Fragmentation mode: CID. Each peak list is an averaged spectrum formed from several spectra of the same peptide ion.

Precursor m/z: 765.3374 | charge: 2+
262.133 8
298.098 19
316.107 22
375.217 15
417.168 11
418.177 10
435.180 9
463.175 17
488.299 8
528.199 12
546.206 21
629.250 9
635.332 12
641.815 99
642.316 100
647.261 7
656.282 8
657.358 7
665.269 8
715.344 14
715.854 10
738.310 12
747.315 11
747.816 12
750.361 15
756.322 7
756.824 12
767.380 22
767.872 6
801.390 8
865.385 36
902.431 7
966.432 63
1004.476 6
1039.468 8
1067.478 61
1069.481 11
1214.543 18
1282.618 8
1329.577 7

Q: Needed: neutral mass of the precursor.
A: Take the m/z, subtract 1.00728, multiply what remains by 2, and you get 1528.660 Da.

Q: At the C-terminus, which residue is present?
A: K, that is, lysine.

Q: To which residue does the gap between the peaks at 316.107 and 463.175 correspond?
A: The gap equals 147.068 and corresponds to phenylalanine (F), which has a residue mass of 147.068.

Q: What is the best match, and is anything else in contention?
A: EADFTTDDM(+15.99)ILDK - firm

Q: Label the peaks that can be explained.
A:
262.133	y2+
298.098	b3-H2O+
316.107	b3+
375.217	y3+
435.180	a4+
463.175	b4+
488.299	y4+
546.206	b5-H2O+
635.332	y5+
647.261	b6-H2O+
656.282	y11-H2O++
665.269	b6+
750.361	y6+
756.322	precursor-H2O++
756.824	precursor-NH3++
801.390	y7-CH4SO+
865.385	y7+
902.431	y8-CH4SO+
966.432	y8+
1067.478	y9+
1214.543	y10+
1329.577	y11+

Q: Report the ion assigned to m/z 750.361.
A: Peak at m/z 750.361, assigned y6+: the last 6 residues (DMILDK), charge 1+.

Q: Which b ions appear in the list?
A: b3, b4 and b6.

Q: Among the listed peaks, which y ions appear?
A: y2, y3, y4, y5, y6, y7, y8, y9, y10 and y11.